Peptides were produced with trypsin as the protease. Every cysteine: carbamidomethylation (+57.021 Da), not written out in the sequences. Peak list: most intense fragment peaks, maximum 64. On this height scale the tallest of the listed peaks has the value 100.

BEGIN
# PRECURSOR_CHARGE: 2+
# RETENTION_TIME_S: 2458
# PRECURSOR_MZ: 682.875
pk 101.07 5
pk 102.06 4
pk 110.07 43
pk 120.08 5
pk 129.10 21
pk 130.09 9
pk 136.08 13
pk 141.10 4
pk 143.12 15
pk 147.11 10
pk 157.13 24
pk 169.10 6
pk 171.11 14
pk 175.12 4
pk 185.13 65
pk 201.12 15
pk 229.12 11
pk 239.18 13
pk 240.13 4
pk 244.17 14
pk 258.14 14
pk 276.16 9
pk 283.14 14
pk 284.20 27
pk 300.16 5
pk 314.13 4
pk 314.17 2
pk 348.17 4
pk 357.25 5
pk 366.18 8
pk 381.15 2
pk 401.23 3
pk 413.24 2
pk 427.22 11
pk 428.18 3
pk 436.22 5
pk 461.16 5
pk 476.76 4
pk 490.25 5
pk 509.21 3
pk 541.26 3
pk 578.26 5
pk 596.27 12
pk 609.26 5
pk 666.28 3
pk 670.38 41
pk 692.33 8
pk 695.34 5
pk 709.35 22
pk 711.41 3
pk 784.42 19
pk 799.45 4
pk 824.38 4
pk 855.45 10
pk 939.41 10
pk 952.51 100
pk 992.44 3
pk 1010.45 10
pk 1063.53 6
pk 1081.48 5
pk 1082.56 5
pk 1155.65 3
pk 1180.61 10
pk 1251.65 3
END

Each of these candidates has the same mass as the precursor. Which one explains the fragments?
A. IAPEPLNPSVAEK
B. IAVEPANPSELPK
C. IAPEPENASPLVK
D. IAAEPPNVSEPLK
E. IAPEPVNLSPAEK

B, IAVEPANPSELPK. How many b and y ions match? 5 for A, 13 for B, 4 for C, 5 for D and 5 for E.

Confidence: 99%
Identified fragments:
147.11 y1
244.17 y2
357.25 y3
670.38 y6
784.42 y7
855.45 y8
952.51 y9
476.76 y9²⁺
1180.61 y11
1251.65 y12
185.13 b2
284.20 b3
413.24 b4
129.10 y1-H2O
130.09 y1-NH3
1063.53 y10-H2O
157.13 a2
141.10 internal PA-CO
143.12 internal AV-CO
169.10 internal PA
171.11 internal AV
201.12 internal VE-CO
229.12 internal VE
283.14 internal PAN
300.16 internal AVE
314.13 internal PSE
427.22 internal PSEL
428.18 internal NPSE
596.27 internal PANPSE
102.06 imm. E